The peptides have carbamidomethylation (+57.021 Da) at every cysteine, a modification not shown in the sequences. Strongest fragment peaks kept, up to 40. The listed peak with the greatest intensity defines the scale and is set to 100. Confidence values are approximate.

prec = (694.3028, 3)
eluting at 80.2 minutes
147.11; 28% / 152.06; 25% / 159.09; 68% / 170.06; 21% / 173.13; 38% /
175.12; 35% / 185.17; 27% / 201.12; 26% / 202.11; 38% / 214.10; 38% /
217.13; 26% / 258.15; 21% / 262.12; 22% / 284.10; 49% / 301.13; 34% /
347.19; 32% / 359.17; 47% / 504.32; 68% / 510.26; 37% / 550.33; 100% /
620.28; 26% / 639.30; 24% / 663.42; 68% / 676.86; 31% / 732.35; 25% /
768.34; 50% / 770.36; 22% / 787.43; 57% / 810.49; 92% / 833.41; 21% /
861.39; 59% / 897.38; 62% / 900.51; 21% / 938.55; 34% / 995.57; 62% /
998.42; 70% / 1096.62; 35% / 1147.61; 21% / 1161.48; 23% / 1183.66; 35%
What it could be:
* WNPFNFNYTEEEYAEK (confidence 99%)
Protein match: Light harvesting complex protein (LHCP31, D7FUR2)
Protein positions: 188-203
Protein's organism: Ectocarpus siliculosus
Residues whose order the peaks leave open: W1-N2, P3-N7, A14-E15
Ions assigned: 147.11 y1, 159.09 Imm-W, 258.15 y2-H2O, 284.10 b2-NH3, 301.13 b2, 347.19 y3, 359.17 internal NPF, 510.26 y4, 620.28 internal PFNFN, 639.30 y5, 768.34 y6, 897.38 y7, 998.42 y8, 1161.48 y9
Another precursor seems to contribute: KYLVPADLSTGQFIYVIR [z=3] - 175.12 y1, 504.32 b4, 550.33 y4, 663.42 y5, 787.43 b7, 900.51 b8, 1096.62 y9

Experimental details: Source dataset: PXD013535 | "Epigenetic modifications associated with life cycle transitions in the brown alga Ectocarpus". The sample originates from Ectocarpus siliculosus. Recorded for this sample: strain: Ec32; material: histones from isolated nuclei; extract: acid-extracted histones, SDS-PAGE gel band, protease digest. Proteins were proteolysed with trypsin. Note that the data were acquired on Q Exactive HF-X with HCD fragmentation.